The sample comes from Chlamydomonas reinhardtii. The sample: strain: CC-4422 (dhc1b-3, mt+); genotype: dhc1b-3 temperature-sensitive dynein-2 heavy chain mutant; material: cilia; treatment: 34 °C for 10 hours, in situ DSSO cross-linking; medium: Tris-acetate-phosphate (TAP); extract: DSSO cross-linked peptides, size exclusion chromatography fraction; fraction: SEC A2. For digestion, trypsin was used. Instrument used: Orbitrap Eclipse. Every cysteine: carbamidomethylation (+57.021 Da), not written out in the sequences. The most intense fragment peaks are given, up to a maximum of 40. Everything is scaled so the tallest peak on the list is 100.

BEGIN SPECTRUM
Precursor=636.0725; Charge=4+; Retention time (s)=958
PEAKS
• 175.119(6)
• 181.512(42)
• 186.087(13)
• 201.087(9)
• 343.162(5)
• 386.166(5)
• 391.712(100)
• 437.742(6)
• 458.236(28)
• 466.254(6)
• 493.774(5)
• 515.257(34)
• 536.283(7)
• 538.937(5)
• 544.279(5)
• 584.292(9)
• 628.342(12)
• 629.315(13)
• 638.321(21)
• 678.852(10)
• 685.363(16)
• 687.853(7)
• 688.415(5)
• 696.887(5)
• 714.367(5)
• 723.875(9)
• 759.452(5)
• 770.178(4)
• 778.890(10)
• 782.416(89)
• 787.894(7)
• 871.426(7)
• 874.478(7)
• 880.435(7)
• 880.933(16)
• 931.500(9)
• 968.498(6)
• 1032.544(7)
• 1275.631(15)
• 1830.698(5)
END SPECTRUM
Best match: VVLHPAAADGTGGEVAEGQPGLGPADR
Match confidence: 0.99
PTMs: none
Molecular formula: C108H173N33O38
Monoisotopic mass: 2540.2619 Da
Matched intensity: 83%
Bond coverage: 14 of 26
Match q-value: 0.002
Protein match: adenylate kinase (CHLRE_12g519950v5, A0A2K3D425)
Neutral mass: 2540.261 Da
Stretches of unproven order: V1-A7, G12-E14, A16-E17, G18-Q19, P24-D26
Peak labels: 175.119: y1, 458.236: y4, 515.257: y5, 628.342: y6, 685.363: y7, 782.416: y8, 391.712: y8 2+, 584.292: y12 2+, 688.415: b7, 759.452: b8, 874.478: b9, 437.742: b9 2+, 931.500: b10, 466.254: b10 2+, 1032.544: b11, 1275.631: b14, 638.321: b14 2+, 687.853: b15 2+, 787.894: b17 2+, 880.435: b19 2+, 536.283: b12-H2O 2+, 629.315: b14-H2O 2+, 678.852: b15-H2O 2+, 714.367: b16-H2O 2+, 778.890: b17-H2O 2+, 871.426: b19-H2O 2+, 186.087: internal-GQ, 201.087: internal-AE, 343.162: internal-GGEV, 386.166: internal-AEGQ